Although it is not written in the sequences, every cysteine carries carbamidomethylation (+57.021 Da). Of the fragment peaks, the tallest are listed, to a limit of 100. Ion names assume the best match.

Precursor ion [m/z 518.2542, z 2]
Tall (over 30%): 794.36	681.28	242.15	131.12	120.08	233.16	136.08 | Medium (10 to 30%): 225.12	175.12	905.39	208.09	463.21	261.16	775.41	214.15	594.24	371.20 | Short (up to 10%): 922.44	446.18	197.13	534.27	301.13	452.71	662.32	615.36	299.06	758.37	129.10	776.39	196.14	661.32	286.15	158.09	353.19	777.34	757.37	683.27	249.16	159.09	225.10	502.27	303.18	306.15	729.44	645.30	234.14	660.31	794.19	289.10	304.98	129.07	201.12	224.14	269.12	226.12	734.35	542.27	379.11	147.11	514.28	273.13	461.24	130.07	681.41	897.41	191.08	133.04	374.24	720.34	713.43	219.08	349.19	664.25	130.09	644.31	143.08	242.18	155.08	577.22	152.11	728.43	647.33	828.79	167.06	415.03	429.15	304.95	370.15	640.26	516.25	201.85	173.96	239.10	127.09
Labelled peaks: y1 +R 175.12 | y2 +Q 303.18 | y3 +C 463.21 | y4 +M 594.24 | y5 +S 681.28 | y6 +I 794.36 | b2 +LQ 242.15 | y1-NH3 158.09 | y2-NH3 286.15 | y3-NH3 446.18 | y4-NH3 577.22 | y5-NH3 664.25 | y6-NH3 777.34 | y7-NH3 905.39 | y7-H2O++ 452.71 | b2-H2O 224.14 | b2-NH3 225.12 | a2 214.15 | SM-CO internal 191.08 | IS internal 201.12 | SM internal 219.08 | CQ internal 289.10 | SMC internal 379.11 | immonium C(cam) 133.04
Assignment: LQISMCQR - 99%
Formula: C41H74N14O13S2
Monoisotopic mass: 1034.5001 Da
Precursor error: -6.1 ppm
Share of listed intensity explained: 48%
Observed mass: 1034.494 Da
Residues the ladder does not order: L1-Q2
Likely interfering peptide: AAYLLAQQR, 2+, precursor 517.29. Ions: b2 143.08 | b3 306.15 | y4 502.27 | y5 615.36 | y6 728.43

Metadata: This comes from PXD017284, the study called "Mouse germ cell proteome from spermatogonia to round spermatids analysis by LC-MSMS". Taxon: Mus musculus. Sample details: material: male germ cells; fraction: fraction 5. Protein digestion was performed with trypsin. Acquisition details: instrument Q Exactive HF, fragmentation HCD.